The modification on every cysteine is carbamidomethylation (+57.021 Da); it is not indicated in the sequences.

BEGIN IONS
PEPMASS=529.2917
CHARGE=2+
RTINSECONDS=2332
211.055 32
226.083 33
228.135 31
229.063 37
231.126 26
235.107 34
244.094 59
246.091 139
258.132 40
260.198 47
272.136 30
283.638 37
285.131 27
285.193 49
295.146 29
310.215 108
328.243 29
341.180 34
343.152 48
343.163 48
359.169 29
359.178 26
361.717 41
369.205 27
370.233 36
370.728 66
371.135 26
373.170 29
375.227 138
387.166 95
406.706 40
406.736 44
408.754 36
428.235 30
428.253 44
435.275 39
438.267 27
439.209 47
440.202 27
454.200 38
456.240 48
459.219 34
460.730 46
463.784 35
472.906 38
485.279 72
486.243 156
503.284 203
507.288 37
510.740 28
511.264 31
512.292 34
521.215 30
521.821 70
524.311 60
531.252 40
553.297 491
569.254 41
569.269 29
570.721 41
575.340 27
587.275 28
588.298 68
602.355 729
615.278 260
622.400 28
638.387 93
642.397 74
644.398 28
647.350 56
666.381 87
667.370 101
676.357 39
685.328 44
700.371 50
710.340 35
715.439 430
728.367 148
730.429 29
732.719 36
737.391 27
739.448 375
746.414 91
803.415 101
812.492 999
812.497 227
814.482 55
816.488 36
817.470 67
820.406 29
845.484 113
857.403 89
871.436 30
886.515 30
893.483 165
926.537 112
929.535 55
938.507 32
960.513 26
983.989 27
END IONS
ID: MNPLVQDIK
Confidence: confident
Molecular formula: C46H80N12O14S; Bonds covered: 7 of 8; Measured neutral mass: 1056.569 Da; Residues the ladder does not order: I8-K9
Identified fragments: 229.06 = b2-NH3; 246.09 = b2; 260.20 = y2; 310.22 = int PLV; 343.16 = int VQD; 375.23 = y3; 439.21 = b4-NH3; 485.28 = y4-H2O; 503.28 = y4; 553.30 = int PLVQD; 602.36 = y5; 666.38 = int PLVQDI; 715.44 = y6; 812.49 = y7; 926.54 = y8

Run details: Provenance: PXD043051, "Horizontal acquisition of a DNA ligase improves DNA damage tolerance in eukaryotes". This sample is of Adineta vaga origin. Sample conditions: material: whole animal soluble protein extract. Peptides were generated by digestion with trypsin. MS used: timsTOF Pro.